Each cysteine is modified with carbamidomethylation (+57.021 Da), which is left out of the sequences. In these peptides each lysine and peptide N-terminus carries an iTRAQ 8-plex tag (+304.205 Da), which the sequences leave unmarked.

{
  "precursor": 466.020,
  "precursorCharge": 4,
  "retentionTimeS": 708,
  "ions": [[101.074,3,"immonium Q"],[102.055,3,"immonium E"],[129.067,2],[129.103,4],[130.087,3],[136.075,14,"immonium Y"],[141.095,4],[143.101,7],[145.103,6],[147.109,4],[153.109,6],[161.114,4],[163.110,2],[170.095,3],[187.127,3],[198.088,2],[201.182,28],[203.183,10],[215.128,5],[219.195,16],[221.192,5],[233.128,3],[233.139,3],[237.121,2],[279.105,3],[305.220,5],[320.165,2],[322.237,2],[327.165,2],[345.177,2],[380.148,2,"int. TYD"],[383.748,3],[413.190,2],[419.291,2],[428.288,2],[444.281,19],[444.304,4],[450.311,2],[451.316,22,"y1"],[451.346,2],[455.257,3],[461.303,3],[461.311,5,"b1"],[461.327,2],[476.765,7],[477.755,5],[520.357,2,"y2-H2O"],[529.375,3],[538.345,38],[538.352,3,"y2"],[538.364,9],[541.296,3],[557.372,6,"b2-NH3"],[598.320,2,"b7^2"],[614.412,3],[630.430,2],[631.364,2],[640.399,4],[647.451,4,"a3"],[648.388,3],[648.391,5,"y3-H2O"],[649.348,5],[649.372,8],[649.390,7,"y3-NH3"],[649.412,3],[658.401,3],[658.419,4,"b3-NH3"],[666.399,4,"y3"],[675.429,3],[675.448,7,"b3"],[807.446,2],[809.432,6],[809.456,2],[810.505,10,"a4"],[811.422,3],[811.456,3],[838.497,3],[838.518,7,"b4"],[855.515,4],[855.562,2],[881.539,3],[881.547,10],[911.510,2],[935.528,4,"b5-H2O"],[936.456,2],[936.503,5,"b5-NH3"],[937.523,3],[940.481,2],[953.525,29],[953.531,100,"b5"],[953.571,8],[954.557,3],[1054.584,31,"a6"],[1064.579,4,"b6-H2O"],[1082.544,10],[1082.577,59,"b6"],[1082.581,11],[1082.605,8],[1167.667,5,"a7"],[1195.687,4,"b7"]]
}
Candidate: RLTYDEIQSK
Match probability: 99%
PTMs: only the fixed ones; Elemental formula: C68[13C]14H137N21[15N]2O25; Theoretical neutral mass: 1860.0566 Da; Intensity explained: 44%; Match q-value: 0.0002; Order not fixed by the main ion series: L2-T3

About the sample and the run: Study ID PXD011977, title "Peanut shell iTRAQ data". Sample from Arachis hypogaea. Sample conditions: run type: fraction series; material: shell; extract: high-pH reversed-phase peptide fraction; itraq channels: mixed treatment conditions. For digestion, trypsin was used. The mass spectrometer was TripleTOF 5600.